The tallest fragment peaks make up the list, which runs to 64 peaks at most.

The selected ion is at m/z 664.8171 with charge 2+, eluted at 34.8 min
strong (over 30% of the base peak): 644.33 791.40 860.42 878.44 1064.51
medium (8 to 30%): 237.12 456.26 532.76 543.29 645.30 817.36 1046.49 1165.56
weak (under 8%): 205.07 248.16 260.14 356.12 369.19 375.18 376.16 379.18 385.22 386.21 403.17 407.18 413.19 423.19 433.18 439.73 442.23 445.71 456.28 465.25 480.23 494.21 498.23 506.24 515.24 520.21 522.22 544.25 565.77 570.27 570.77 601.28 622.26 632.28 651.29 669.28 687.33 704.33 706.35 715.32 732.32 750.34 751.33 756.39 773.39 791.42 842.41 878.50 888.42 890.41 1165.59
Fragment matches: 248.16 y_2, 385.22 y_3, 456.26 y_4, 543.29 y_5, 644.33 y_6, 791.40 y_7, 878.44 y_8, 1064.51 y_9, 532.76 y_9++, 1165.56 y_10, 773.39 y_7-H2O, 860.42 y_8-H2O, 433.18 b_3-H2O, 520.21 b_4-H2O, 237.12 a_2
Sequence: YTWSFTSAHTK (0.99)
PTMs: none
Formula: C62H85N15O18
Share of listed intensity explained: 64%
Bonds covered: 9 of 10
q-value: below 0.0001
Order not shown by the fragments: T10-K11

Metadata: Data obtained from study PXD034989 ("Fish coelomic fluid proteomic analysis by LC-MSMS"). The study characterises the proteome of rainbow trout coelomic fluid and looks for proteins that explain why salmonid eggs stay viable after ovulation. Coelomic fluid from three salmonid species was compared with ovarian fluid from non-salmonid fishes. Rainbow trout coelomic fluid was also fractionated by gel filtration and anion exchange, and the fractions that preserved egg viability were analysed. The proteins had been digested by trypsin. Instrument: timsTOF Pro.